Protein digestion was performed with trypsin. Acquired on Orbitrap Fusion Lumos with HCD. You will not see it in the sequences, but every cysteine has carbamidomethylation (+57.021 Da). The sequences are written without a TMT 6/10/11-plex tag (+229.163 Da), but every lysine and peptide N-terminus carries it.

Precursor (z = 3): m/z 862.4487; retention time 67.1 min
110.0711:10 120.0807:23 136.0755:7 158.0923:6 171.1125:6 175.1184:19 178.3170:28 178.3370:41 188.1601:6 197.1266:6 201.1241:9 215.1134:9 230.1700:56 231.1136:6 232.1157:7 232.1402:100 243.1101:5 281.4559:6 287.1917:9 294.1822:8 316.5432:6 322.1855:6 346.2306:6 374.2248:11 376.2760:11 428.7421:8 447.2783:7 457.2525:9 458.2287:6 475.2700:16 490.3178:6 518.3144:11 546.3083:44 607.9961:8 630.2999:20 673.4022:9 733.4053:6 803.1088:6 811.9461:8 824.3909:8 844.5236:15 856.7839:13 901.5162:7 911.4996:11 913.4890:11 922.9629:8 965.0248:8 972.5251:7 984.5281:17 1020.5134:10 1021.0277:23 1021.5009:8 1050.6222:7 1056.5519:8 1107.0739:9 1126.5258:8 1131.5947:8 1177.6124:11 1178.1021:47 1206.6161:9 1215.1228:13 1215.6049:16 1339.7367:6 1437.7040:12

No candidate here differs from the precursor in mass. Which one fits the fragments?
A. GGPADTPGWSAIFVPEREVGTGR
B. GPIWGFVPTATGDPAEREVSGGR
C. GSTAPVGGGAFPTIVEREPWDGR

Choice C (GSTAPVGGGAFPTIVEREPWDGR). b and y ions matched in the spectrum: 5 for A, 5 for B and 13 for C.

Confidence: firm
Matched peaks: Imm-F (120.0807) | y1-NH3 (158.0923) | y1 (175.1184) | internal PV (197.1266) | y2-NH3 (215.1134) | whole tag (230.1700) | y2 (232.1402) | internal GGGA (243.1101) | b1 (287.1917) | a2 (346.2306) | b2 (374.2248) | a3 (447.2783) | y7 2+ (458.2287) | b3 (475.2700) | a4 (518.3144) | b4 (546.3083) | y5 (630.2999) | precursor-NH3 3+ (856.7839) | b9 (913.4890) | b10 (984.5281) | y19 2+ (1020.5134) | y9-NH3 (1126.5258) | b11 (1131.5947) | b21 2+ (1177.6124) | y12-NH3 (1437.7040)